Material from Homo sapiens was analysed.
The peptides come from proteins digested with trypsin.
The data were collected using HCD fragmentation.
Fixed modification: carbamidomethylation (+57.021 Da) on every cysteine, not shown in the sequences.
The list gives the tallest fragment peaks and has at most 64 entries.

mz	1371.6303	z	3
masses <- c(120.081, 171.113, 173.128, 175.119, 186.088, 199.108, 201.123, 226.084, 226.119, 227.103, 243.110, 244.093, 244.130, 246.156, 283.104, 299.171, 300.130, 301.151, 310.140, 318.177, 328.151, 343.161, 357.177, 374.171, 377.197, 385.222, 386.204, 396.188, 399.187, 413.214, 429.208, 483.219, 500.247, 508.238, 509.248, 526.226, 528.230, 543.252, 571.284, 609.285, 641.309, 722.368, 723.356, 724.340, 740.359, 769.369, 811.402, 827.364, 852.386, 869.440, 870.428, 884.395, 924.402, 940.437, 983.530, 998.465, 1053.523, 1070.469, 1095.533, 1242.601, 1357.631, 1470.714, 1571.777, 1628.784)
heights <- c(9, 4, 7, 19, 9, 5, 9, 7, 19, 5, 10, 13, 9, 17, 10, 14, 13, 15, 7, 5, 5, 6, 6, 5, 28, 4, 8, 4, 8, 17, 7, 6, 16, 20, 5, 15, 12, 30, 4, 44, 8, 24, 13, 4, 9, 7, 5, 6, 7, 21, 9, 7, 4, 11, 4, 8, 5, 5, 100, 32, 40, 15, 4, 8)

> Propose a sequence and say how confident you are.
(+43.01)-SLGQNPTEAELQDMINEVDADGNGTIDFPEFLTMMAR
Estimated confidence: confident, 99%

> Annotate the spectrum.
175.119: y1, 246.156: y2, 377.197: y3, 508.238: y4, 609.285: y5, 722.368: y6, 869.440: y7, 1095.533: y9, 1242.601: y10, 1357.631: y11, 1470.714: y12, 1628.784: y14, 244.130: b2, 301.151: b3, 429.208: b4, 543.252: b5, 1070.469: b10, 226.119: b2-H2O, 526.226: b5-NH3, 852.386: b8-H2O, 924.402: b9-NH3, 171.113: LG internal, 186.088: GQ internal, 199.108: PT internal, 227.103: PE internal, 243.110: QN internal, 244.093: QD internal, 299.171: LGQ internal, 300.130: GQN internal, 310.140: PTE-H2O internal, 328.151: PTE internal, 343.161: NEV internal, 357.177: LQD internal, 374.171: FPE internal, 386.204: NGTI internal, 399.187: PTEA internal, 413.214: LGQN internal, 528.230: PTEAE internal, 120.081: imm. F

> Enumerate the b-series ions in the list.
b2, b3, b4, b5 and b10.

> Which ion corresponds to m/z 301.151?
m/z 301.151 is assigned as b3, that is, the first 3 residues (SLG), charge 1+.